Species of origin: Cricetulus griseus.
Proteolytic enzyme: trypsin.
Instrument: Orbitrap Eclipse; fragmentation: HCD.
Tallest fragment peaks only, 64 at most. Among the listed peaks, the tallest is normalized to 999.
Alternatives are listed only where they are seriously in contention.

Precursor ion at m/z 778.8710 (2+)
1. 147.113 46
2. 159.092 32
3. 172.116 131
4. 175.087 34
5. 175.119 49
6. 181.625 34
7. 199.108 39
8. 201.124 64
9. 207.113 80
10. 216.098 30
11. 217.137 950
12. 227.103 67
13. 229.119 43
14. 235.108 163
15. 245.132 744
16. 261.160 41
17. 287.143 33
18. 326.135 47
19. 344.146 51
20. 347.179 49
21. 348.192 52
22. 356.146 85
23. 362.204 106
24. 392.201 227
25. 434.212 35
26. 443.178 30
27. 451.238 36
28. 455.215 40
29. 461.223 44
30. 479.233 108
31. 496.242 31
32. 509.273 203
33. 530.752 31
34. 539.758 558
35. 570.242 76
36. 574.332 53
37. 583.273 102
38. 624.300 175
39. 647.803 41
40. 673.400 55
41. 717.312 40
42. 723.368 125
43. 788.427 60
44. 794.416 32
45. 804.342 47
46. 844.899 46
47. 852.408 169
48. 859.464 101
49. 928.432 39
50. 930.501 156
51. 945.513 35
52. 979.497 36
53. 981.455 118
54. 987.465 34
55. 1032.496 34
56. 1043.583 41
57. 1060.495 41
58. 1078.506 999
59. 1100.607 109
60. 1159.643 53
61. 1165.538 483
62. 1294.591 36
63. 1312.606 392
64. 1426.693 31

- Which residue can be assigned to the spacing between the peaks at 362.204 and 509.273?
  That is a gap of 147.069, so it matches phenylalanine (F) (residue mass 147.068).

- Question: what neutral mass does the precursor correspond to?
  Multiplying (m/z − 1.00728) by 2 gives a neutral mass of 1555.727 Da.

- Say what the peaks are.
  y1 +K = 147.113; y3 +SQ = 362.204; y4 +F = 509.273; y5 +D = 624.300; y6 +V = 723.368; y7 +E = 852.408; y8 +E = 981.455; y9 +P = 1078.506; y9²⁺ = 539.758; y10 +S = 1165.538; y10²⁺ = 583.273; y11 +F = 1312.606; b2 +ML = 245.132; b3 +F = 392.201; b4 +S = 479.233; y9-H2O = 1060.495; y9-H2O²⁺ = 530.752; y11-H2O = 1294.591; y11-H2O²⁺ = 647.803; b4-H2O = 461.223; a2 = 217.137; a4 = 451.238; int. PE-CO = 199.108; int. FS-CO = 207.113; int. SQ = 216.098; int. PE = 227.103; int. FS = 235.108; int. LF = 261.160; int. LFS = 348.192; int. PEE = 356.146; int. SPEE = 443.178; int. PEEV = 455.215; int. PEEVD = 570.242; int. PEEVDF = 717.312

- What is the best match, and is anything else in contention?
  MLFSPEEVDFSQK
Confidence: near certain
Alternatives: none
Another precursor seems to contribute: EVDLGLAADVGTLQR (2+), giving y1 = 175.119; b2 = 229.119; b3 = 344.146; y5 = 574.332; y6 = 673.400; y7 = 788.427; y8 = 859.464; y9 = 930.501; y10 = 1043.583; y11 = 1100.607